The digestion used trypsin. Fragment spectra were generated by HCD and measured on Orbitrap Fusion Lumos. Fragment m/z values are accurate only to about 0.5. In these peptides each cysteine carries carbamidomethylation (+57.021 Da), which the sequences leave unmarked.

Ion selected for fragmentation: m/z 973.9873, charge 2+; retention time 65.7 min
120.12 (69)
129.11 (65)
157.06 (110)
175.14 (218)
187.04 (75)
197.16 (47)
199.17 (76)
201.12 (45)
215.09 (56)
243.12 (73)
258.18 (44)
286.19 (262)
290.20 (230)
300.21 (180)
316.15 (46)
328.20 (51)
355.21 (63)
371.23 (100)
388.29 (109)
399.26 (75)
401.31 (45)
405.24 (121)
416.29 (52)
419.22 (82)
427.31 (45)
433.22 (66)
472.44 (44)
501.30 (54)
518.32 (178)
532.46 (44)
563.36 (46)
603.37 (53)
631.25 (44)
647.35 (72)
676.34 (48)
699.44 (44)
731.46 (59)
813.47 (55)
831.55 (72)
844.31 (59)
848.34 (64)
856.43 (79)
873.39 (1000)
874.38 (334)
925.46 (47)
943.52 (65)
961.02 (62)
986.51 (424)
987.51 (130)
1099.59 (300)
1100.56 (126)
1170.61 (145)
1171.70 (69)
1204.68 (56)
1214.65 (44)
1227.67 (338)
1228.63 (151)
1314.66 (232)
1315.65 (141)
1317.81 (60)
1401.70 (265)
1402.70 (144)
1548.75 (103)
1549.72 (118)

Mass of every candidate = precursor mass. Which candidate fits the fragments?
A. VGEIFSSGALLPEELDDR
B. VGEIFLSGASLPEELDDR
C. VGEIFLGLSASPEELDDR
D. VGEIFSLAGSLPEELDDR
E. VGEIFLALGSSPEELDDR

VGEIFSSGALLPEELDDR, labeled A.

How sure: near certain, 99%
Matched peaks: y1 175.14; y2 290.20; y3 405.24; y4 518.32; y5 647.35; y7 873.39; y8 986.51; y9 1099.59; y10 1170.61; y11 1227.67; y12 1314.66; y13 1401.70; y14 1548.75; b2 157.06; b3 286.19; b4 399.26; b9 848.34; b12 1171.70; y4-NH3 501.30; y7-NH3 856.43; b10-H2O 943.52; a2 129.11; a3 258.18; a4 371.23; Imm-F 120.12; y7 13C 874.38; y8 13C 987.51; y9 13C 1100.56; y11 13C 1228.63; y12 13C 1315.65; y13 13C 1402.70; y14 13C 1549.72